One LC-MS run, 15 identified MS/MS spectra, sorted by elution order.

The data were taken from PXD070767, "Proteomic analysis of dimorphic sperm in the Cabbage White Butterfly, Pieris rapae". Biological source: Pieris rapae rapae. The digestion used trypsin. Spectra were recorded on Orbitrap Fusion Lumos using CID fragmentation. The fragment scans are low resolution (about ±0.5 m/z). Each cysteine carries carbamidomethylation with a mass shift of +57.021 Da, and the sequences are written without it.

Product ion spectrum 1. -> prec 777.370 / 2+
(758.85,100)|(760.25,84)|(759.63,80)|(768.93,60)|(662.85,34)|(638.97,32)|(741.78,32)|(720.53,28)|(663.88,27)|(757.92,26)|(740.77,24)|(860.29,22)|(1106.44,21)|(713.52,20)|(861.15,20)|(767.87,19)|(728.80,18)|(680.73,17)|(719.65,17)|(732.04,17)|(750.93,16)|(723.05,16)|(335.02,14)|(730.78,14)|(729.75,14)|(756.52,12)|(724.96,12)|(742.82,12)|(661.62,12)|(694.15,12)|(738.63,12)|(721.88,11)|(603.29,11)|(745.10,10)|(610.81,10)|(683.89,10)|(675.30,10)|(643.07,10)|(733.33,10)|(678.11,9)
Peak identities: 638.97 y11^2; 720.53 y12^2; 860.29 y7; 1106.44 y9; 335.02 b3; 694.15 b6; 733.33 b7-H2O
Putative peptide: NYGLMDGEENKKR
Match confidence: 0.99
Mods: none; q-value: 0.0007; Order taken from the database: M5-D6, G7-R13

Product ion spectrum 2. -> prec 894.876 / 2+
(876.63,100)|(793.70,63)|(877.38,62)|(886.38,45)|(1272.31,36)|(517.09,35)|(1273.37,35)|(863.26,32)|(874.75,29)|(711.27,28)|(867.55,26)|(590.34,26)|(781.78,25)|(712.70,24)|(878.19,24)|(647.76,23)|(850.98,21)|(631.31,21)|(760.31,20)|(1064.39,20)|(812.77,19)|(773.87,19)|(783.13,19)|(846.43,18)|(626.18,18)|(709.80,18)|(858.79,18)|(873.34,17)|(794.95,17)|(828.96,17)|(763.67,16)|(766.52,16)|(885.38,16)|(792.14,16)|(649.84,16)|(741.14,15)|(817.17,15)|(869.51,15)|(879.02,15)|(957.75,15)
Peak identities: 1272.31 b10; 517.09 y4; 1273.37 b10 isotope; 863.26 b7-H2O; 590.34 y9^2; 647.76 y10^2; 631.31 y5; 1064.39 y8
Putative peptide: YSDEDDRYNNPCIK
Match confidence: 0.90
Mods: only the fixed ones; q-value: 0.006; Order taken from the database: Y1-E4, R7-N9, P11-K14

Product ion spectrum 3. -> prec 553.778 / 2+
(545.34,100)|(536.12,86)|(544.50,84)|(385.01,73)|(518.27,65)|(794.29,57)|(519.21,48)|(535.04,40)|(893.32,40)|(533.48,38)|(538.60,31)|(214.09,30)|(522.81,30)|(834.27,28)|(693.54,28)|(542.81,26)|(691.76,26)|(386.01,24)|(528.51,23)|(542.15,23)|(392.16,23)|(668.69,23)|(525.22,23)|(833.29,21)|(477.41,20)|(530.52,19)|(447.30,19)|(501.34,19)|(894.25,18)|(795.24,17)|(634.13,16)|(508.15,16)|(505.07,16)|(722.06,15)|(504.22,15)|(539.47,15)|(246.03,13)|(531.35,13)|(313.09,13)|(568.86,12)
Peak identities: 544.50 parent-H2O^2; 794.29 y7; 893.32 y8; 214.09 b2; 392.16 y4; 447.30 y8^2; 894.25 y8 isotope; 795.24 y7 isotope; 634.13 y6; 505.07 y5; 504.22 y9^2; 313.09 b3
Putative peptide: VNVCELTSGK
Match confidence: 0.99
Mods: only the fixed ones; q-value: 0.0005; Order taken from the database: T7-K10

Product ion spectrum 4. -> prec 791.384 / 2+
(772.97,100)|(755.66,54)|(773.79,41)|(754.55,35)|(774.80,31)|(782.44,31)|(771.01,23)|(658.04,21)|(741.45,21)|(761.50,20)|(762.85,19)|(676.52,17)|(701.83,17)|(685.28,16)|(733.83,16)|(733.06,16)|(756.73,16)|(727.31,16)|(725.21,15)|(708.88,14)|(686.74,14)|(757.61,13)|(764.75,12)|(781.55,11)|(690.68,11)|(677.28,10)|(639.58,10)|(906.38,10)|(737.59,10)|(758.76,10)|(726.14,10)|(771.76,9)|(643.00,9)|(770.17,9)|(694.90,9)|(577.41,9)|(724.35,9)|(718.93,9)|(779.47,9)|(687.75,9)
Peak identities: 782.44 parent-H2O^2; 906.38 y8; 577.41 b6
Putative peptide: DSVSSTVQNTVDTTK
Match confidence: 0.90
Mods: none; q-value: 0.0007; Order taken from the database: D1-T6, Q8-K15

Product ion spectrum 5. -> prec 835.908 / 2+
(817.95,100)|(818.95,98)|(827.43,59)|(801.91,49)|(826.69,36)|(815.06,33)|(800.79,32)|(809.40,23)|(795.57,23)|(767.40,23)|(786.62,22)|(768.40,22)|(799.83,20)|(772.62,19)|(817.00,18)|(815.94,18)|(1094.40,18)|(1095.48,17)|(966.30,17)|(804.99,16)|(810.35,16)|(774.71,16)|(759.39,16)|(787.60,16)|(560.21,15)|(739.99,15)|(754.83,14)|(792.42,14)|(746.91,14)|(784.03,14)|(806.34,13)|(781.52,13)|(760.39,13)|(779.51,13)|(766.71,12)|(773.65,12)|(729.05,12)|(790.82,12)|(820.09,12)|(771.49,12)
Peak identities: 826.69 parent-H2O^2; 767.40 y6; 1094.40 y9; 966.30 y8; 560.21 b5-NH3
Putative peptide: QYTALQAQSYNEVR
Match confidence: 0.90
Mods: none; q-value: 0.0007; Order taken from the database: Q1-L5, A7-Q8, S9-R14

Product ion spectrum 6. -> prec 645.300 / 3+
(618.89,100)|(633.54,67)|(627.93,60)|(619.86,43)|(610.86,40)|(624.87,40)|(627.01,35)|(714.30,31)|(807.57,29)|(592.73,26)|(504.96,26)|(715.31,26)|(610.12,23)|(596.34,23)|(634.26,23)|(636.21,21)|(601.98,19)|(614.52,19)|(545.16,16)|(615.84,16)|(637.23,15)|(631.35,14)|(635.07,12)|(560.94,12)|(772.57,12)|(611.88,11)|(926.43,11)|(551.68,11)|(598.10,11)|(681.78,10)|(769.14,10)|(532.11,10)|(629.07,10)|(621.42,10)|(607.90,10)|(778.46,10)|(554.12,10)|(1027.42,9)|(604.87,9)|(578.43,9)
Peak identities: 610.86 b10^2; 714.30 y6; 504.96 b8^2; 926.43 y8; 554.12 b9^2; 1027.42 y9
Putative peptide: CCAYTNHTVLPEALER
Match confidence: 0.90
Mods: only the fixed ones; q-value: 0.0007; Order taken from the database: C1-H7, P11-R16

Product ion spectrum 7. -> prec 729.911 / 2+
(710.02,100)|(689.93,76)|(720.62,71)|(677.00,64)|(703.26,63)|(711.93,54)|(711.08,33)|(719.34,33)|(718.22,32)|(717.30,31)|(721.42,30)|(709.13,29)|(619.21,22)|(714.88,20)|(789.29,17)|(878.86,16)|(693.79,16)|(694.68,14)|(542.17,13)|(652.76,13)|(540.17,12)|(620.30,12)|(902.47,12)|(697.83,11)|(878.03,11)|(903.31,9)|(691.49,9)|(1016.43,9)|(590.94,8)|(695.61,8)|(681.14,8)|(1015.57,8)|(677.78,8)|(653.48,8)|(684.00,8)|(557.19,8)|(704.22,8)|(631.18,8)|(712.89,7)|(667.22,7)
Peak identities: 720.62 parent-H2O^2; 619.21 y6; 789.29 y8; 540.17 b5-NH3; 620.30 y6 isotope; 902.47 y9; 1015.57 y10; 557.19 b5
Putative peptide: QTDVIIVAGTVTNK
Match confidence: 0.90
Mods: none; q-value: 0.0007; Order taken from the database: Q1-V4, V7-A8, G9-K14

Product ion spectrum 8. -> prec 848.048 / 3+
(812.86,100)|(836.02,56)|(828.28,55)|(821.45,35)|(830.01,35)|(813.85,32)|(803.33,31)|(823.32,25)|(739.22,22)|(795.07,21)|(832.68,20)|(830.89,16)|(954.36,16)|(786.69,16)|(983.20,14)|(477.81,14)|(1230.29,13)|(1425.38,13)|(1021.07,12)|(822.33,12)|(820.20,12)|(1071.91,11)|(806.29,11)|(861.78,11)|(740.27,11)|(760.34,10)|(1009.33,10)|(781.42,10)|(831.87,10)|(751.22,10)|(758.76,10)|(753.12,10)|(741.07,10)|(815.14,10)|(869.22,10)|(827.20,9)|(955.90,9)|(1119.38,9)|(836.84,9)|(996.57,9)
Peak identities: 812.86 y13^2; 739.22 y6; 795.07 b13^2; 954.36 y8; 477.81 y8^2; 1425.38 b12; 820.20 b7; 861.78 y14^2; 740.27 y6 isotope
Putative peptide: EVVYNNTPTDEYYSQFNTTTR
Match confidence: 0.90
Mods: none; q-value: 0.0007; Order taken from the database: E1-T7, T9-Y12, S14-Q15, F16-R21

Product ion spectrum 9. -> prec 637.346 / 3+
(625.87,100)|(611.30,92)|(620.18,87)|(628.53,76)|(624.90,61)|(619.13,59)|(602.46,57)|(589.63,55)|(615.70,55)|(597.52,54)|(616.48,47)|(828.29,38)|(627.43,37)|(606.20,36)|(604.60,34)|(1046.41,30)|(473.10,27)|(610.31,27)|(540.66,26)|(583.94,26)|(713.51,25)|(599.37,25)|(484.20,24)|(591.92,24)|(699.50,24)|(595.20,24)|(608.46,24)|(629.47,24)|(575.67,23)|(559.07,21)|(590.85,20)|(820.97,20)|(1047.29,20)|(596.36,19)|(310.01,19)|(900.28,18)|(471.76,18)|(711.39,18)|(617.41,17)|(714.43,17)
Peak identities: 828.29 y6; 606.20 b11^2; 473.10 y3; 484.20 b4; 699.50 y5; 310.01 y2
Putative peptide: LKEILDQGNAELLYYK
Match confidence: 0.90
Mods: none; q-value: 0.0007; Order taken from the database: L1-I4, L5-A10, Y15-K16

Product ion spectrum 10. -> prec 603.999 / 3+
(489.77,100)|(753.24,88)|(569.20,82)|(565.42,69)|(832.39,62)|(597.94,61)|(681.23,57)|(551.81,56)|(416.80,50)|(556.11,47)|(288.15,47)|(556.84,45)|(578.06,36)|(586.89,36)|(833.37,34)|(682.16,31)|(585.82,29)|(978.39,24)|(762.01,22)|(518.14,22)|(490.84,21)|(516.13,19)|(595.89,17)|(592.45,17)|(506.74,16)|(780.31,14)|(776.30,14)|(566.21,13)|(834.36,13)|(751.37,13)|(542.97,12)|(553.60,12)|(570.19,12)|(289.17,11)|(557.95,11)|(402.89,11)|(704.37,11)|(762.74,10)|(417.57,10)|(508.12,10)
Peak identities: 489.77 y8^2; 565.42 b10^2; 832.39 b7; 597.94 parent-H2O^3; 681.23 y5; 416.80 b7^2; 288.15 y2; 833.37 b7 isotope; 682.16 y5 isotope; 978.39 y8; 762.01 b13^2; 518.14 y4; 516.13 b9^2; 506.74 b9-H2O^2; 780.31 y6; 553.60 y9^2; 704.37 b6
Putative peptide: LLNHILQPTVYDDIR
Match confidence: 0.99
Mods: none; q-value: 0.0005; Order taken from the database: L1-L6, P8-T9, I14-R15

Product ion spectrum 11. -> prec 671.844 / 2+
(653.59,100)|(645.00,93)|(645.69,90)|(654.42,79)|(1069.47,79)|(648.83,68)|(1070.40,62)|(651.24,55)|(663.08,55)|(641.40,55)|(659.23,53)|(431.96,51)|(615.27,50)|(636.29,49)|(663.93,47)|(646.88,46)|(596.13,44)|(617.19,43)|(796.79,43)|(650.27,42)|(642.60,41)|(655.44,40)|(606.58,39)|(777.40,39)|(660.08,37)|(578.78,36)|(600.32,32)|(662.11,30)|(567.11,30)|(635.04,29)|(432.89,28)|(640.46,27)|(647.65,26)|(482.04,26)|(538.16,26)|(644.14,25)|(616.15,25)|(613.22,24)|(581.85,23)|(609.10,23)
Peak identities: 1069.47 y9; 1070.40 y9 isotope; 663.08 parent-H2O^2; 615.27 y10^2; 609.10 b5
Putative peptide: LCYGDLYIIGR
Match confidence: 0.90
Mods: only the fixed ones; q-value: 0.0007; Order taken from the database: Y3-D5, L6-R11

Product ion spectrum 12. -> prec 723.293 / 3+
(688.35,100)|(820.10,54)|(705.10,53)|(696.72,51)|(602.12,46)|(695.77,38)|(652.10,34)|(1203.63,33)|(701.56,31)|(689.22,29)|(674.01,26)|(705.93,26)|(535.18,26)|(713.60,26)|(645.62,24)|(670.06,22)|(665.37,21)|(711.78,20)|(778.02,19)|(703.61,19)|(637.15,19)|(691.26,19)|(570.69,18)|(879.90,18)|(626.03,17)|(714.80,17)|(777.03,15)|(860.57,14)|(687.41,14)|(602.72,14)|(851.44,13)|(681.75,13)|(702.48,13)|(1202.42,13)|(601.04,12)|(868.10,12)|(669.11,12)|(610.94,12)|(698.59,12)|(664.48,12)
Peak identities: 695.77 y11^2; 652.10 y10^2; 535.18 y8^2; 570.69 y9^2
Putative peptide: GCSYFYSYAACCDFLQR
Match confidence: 0.90
Mods: only the fixed ones; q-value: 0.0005; Order taken from the database: G1-Y6, A10-R17

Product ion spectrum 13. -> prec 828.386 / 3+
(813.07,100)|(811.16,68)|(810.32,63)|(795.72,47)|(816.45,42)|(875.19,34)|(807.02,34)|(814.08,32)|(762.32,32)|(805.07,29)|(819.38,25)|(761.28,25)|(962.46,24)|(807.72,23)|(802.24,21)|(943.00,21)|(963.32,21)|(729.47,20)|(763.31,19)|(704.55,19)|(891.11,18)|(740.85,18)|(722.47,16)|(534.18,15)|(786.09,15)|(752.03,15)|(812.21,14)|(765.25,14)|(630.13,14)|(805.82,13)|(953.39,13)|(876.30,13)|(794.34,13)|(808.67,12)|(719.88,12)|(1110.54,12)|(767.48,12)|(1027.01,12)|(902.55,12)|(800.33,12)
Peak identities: 813.07 y13^2; 795.72 b14-H2O^2; 762.32 y6; 805.07 b14^2 or y13-NH3^2; 761.28 b13^2; 962.46 y8; 763.31 y6 isotope; 534.18 y4; 630.13 b6
Putative peptide: NCQGGIVEEYEEISLDICLNK
Match confidence: 0.90
Mods: only the fixed ones; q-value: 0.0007; Order taken from the database: N1-I6, V7-E8, E9-I13, S14-L15, D16-I17, C18-K21

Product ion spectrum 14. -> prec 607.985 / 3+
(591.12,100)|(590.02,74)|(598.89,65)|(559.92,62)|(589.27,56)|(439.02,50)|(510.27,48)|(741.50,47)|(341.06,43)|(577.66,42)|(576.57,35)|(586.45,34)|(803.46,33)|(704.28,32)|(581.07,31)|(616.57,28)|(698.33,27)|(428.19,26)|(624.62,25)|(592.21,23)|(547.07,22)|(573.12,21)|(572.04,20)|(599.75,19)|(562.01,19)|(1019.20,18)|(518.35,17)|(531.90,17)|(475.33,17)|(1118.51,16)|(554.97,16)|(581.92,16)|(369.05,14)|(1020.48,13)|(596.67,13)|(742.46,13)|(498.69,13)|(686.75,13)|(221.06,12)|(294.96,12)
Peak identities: 591.12 y5; 559.92 y10^2 or b10^2; 589.27 b5; 510.27 b9^2; 741.50 b13^2; 341.06 y3; 803.46 y7; 704.28 b6 or y6; 616.57 b11^2; 698.33 b12^2; 428.19 y4; 592.21 y5 isotope; 1118.51 b10 or y10
Putative peptide: SPYLQDMIAVLYSPPK
Match confidence: 0.90
Mods: none; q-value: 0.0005; Order taken from the database: S1-Q5, D6-A9, V10-L11, P14-K16

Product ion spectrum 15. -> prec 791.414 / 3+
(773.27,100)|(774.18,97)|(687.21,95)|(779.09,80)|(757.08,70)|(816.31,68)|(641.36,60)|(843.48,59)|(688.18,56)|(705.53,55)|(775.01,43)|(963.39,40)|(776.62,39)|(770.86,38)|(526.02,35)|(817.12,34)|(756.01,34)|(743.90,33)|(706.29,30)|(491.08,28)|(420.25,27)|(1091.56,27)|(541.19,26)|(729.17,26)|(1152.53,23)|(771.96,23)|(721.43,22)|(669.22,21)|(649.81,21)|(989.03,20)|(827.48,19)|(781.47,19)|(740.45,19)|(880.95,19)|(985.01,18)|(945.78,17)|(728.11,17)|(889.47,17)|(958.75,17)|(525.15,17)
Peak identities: 687.21 y7; 779.09 b13^2; 816.31 y8; 641.36 b11^2; 843.48 b14^2; 705.53 b12^2; 963.39 y9; 817.12 y8 isotope; 491.08 y5; 420.25 y4; 1091.56 y10; 541.19 b5; 1152.53 b10; 669.22 y7-H2O
Putative peptide: DLAQIIKQEIEQFEPVAGSEK
Match confidence: 0.90
Mods: none; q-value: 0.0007; Order taken from the database: D1-I5, I6-I10, P15-V16, G18-K21